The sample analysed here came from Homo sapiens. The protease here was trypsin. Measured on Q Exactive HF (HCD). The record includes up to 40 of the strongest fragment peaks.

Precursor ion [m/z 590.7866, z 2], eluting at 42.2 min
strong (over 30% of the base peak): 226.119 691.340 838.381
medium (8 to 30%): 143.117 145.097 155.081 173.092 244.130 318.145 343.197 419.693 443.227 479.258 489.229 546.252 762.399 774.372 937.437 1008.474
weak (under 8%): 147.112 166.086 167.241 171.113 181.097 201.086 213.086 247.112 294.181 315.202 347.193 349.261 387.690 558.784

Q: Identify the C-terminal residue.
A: Lysine, symbol K.

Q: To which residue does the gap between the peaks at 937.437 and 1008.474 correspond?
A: Taking the difference yields 71.037, in agreement with alanine (A), residue mass 71.037.

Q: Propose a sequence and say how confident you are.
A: ATAVM[Oxidation]PDGQFK
Confidence in the match: 99%

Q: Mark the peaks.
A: 143.117 (internal AV-CO), 145.097 (a2), 147.112 (y1), 155.081 (b2-H2O), 171.113 (internal AV), 173.092 (b2), 213.086 (internal PD), 226.119 (b3-H2O), 244.130 (b3), 247.112 (internal VM[Oxidation]), 294.181 (y2), 315.202 (a4), 318.145 (internal AVM[Oxidation]), 343.197 (b4), 387.690 (y7-CH4SO(2+)), 419.693 (y7(2+)), 479.258 (y4), 558.784 (prec-CH4SO(2+)), 691.340 (y6), 774.372 (y7-CH4SO), 838.381 (y7), 937.437 (y8), 1008.474 (y9)

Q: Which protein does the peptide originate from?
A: Peroxiredoxin-1 (PRDX1, Q06830), residues 17 to 27.